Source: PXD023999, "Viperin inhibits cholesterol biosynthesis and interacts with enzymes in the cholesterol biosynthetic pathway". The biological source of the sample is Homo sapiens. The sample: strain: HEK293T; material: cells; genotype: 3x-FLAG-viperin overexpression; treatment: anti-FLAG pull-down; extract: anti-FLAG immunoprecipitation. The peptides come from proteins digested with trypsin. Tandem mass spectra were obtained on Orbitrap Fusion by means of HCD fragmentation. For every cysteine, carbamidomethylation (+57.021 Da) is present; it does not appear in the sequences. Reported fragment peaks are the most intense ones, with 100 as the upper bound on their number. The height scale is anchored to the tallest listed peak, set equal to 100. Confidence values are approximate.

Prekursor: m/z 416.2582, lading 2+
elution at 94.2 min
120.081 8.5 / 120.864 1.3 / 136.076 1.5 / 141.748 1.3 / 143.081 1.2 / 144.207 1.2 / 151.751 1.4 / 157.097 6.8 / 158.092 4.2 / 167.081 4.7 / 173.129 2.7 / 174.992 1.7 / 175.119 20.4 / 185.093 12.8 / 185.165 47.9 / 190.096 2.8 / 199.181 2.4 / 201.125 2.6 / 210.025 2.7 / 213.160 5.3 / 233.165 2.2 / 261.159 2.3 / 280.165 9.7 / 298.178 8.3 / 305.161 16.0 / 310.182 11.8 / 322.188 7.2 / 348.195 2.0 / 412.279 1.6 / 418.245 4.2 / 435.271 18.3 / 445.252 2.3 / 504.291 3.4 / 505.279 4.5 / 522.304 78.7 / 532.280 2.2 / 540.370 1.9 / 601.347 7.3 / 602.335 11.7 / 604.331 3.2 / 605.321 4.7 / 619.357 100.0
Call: VIPSLFR
Conf.: very strong
Matched intensity: 92%
From protein: Inactive ubiquitin thioesterase OTULINL (OTULINL, Q9NUU6)
Observed mass: 830.502 Da
Residues whose order the peaks leave open: V1-I2
Marked peaks:
- 120.081: immonium F
- 157.097: int PS-CO
- 158.092: y1-NH3+
- 167.081: int PS-H2O
- 173.129: int SL-CO
- 175.119: y1+
- 185.093: int PS
- 185.165: a2+
- 201.125: int SL
- 213.160: b2+
- 233.165: int LF-CO
- 261.159: int LF
- 280.165: int IPS-H2O
- 298.178: int IPS
- 305.161: y2-NH3+
- 310.182: y5++
- 322.188: y2+
- 348.195: int SLF
- 418.245: y3-NH3+
- 435.271: y3+
- 504.291: y4-H2O+
- 505.279: y4-NH3+
- 522.304: y4+
- 601.347: y5-H2O+
- 602.335: y5-NH3+
- 619.357: y5+